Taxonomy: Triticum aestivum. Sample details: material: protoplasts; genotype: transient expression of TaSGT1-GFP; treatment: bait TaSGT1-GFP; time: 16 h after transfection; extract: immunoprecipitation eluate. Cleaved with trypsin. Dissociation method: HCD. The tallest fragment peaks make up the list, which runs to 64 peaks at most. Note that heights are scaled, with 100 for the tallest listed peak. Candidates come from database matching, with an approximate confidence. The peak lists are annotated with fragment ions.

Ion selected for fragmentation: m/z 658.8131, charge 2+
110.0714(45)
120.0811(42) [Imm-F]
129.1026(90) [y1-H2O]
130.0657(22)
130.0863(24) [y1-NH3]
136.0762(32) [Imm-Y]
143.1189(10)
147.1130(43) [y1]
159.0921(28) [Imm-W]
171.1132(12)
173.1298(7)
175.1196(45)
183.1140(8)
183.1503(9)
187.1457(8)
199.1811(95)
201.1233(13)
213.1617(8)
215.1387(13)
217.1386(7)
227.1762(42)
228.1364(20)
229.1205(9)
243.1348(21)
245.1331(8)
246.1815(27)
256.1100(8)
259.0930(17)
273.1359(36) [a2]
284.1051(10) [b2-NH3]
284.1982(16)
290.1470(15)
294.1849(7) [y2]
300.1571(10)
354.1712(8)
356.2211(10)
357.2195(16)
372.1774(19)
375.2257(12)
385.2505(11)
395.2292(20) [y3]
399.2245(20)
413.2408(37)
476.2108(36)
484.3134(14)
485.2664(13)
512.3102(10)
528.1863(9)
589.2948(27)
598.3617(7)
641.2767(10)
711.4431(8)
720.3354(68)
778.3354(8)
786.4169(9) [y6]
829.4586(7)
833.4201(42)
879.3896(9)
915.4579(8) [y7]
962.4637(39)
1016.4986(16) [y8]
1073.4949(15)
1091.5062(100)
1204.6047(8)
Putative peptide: NWTEDYITFK (0.99)
PTMs: none
Chemical formula: C62H85N13O19
Calculated mass: 1315.6085 Da
Precursor error: +2.4 ppm
Bonds covered: 6 of 9
From protein: Protein kinase domain-containing protein (LOC123162735, A0A3B6SPU7)
Location: 260-269
Neutral mass: 1315.612 Da
Looks chimeric with: LIEEIMIGEDR/2 at m/z 659.34, with y1 175.1196, b2 227.1762, y2 290.1470, b3 356.2211, y4 476.2108, b4 485.2664, y5 589.2948, y7 833.4201, y8 962.4637, y9 1091.5062, y10 1204.6047